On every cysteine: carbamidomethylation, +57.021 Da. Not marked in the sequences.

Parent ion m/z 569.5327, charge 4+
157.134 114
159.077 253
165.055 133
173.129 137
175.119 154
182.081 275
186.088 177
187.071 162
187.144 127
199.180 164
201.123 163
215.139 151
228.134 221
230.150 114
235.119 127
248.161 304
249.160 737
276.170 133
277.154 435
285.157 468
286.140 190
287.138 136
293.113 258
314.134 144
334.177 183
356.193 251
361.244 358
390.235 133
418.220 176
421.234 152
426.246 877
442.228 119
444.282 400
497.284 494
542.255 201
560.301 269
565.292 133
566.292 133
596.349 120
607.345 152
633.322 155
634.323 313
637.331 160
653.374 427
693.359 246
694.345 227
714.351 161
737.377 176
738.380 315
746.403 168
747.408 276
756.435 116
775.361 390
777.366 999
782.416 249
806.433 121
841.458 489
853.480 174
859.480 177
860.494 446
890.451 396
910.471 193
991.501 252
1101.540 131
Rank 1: GEFKPSEITGQMEPHYPSIK (strong)
Elemental formula: C102H155N25O32S; Calculated mass: 2274.0991 Da; Bonds covered: 6 of 19; Protein: Anoctamin (NEMVEDRAFT_v1g244207, A7SBX8); Residues: 316-335; Taxon: Nematostella vectensis; Neutral mass: 2274.102 Da; Order taken from the database: G1-E2, F3-E7, I8-Q11, M12-E13, P14-H15, P17-K20
Annotated peaks: {"a2": 159.077, "b2": 187.071, "y7 2+": 421.234, "y4": 444.282, "y5": 607.345, "b7": 775.361, "y7": 841.458, "y9": 1101.540}

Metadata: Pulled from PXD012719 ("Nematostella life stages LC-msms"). The material is from Nematostella vectensis. Digestion protease: trypsin. The instrument was Q Exactive, and the fragmentation method was HCD.